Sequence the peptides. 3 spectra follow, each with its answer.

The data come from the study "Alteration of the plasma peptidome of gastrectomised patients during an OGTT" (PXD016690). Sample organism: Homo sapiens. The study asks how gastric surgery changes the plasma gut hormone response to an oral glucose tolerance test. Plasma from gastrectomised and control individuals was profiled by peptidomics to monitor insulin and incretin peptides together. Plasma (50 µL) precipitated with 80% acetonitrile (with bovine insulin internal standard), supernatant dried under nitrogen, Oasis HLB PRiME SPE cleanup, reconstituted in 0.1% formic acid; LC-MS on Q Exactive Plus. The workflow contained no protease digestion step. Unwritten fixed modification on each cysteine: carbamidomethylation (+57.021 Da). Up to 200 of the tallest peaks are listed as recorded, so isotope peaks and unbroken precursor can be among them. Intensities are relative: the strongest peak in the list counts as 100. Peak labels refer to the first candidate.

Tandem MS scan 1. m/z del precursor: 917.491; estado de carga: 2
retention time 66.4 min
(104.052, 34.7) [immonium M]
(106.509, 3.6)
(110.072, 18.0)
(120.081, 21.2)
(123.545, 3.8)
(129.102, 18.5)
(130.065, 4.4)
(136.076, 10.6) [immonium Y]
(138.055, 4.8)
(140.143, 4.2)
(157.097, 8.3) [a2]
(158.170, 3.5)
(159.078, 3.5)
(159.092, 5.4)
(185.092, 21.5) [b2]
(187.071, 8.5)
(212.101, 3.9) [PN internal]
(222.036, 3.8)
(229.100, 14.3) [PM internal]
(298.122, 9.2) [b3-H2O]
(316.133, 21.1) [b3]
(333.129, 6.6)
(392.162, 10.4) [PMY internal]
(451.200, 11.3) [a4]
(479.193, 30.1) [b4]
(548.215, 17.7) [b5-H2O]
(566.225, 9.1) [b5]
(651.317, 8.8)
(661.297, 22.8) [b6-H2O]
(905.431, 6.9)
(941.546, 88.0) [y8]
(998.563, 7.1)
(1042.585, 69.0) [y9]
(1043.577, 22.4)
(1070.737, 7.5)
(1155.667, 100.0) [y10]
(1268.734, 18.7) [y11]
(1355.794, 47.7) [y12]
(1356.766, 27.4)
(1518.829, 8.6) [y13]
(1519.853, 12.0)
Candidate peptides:
#1 SPMYSIITPNILRLES: 0.90
Bonds covered: 7 of 15 | Source protein: Complement C3 (C3, P01024) | Precursor neutral mass: 1832.967 Da

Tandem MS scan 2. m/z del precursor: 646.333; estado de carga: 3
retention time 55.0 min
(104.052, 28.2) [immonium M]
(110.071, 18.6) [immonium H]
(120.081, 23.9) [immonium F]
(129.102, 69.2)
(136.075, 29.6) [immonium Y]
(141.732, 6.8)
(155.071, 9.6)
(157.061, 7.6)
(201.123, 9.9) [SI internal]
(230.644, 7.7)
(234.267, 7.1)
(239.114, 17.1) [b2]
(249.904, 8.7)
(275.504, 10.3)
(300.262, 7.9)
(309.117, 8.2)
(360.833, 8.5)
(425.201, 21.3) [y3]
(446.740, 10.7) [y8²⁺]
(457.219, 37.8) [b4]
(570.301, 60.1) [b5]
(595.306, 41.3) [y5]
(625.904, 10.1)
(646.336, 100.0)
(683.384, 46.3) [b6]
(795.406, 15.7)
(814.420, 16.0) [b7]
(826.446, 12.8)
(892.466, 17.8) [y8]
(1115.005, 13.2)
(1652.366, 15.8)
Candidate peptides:
#1 THFAILMSSGPSIGIKDY: 0.90
Bonds covered: 8 of 17 | Source protein: Adhesion G protein-coupled receptor L4 (ADGRL4, Q9HBW9) | Precursor neutral mass: 1935.977 Da

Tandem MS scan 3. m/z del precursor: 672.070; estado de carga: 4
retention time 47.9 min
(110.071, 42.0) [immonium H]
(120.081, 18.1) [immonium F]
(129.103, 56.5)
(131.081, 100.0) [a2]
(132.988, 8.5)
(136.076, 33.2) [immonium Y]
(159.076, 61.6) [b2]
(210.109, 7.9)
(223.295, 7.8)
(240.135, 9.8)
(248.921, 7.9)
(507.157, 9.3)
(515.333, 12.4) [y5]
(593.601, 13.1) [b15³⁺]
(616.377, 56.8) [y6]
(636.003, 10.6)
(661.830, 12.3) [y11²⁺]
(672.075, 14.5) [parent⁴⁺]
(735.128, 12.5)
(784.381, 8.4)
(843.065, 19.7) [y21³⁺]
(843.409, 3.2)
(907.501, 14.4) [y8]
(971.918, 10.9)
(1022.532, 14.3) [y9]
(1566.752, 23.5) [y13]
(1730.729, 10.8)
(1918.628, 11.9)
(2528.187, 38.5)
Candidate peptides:
#1 SAAEKEKEMDPFHYDYQTLRIGG: 0.90
Bonds covered: 7 of 22 | Source protein: FXYD domain-containing ion transport regulator 6 (FXYD6, Q9H0Q3) | Precursor neutral mass: 2684.251 Da